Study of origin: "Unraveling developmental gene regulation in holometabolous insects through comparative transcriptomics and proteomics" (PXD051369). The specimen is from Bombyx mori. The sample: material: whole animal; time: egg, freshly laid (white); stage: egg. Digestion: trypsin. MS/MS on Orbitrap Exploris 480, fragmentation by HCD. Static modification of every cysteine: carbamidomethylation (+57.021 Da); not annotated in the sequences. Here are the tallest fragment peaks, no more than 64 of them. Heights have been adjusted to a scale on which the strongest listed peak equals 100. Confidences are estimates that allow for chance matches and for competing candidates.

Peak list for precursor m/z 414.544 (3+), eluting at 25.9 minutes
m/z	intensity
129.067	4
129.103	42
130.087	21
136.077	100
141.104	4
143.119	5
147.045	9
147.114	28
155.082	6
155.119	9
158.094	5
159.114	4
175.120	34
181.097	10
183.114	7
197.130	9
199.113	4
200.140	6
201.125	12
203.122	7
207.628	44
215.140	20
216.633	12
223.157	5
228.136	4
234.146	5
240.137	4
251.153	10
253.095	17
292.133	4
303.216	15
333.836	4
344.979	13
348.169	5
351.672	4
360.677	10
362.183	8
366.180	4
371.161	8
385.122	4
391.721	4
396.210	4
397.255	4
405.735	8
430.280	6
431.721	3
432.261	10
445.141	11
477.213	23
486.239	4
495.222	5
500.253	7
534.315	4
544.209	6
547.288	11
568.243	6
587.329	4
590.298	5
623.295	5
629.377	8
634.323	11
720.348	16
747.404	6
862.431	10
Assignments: y1 at 175.120; y2 at 303.216; y3 at 432.261; y3 2+ at 216.633; y4 at 547.288; y5 at 634.323; y6 at 747.404; y7 at 862.431; y7 2+ at 431.721; y8 2+ at 500.253; y8 3+ at 333.836; b4 at 495.222; b6 2+ at 348.169; y1-NH3 at 158.094; y3-H2O 2+ at 207.628; b3-H2O at 362.183; b4-H2O at 477.213; b5-H2O at 590.298; a2 at 215.140; internal LHD at 366.180
Candidates, best first:
1. ELHDLSDEKR (99%)
PTMs: none
Share of listed intensity explained: 34%
Organism: Bombyx mori
Neutral mass: 1240.610 Da
Order not fixed by the main ion series: E1-L2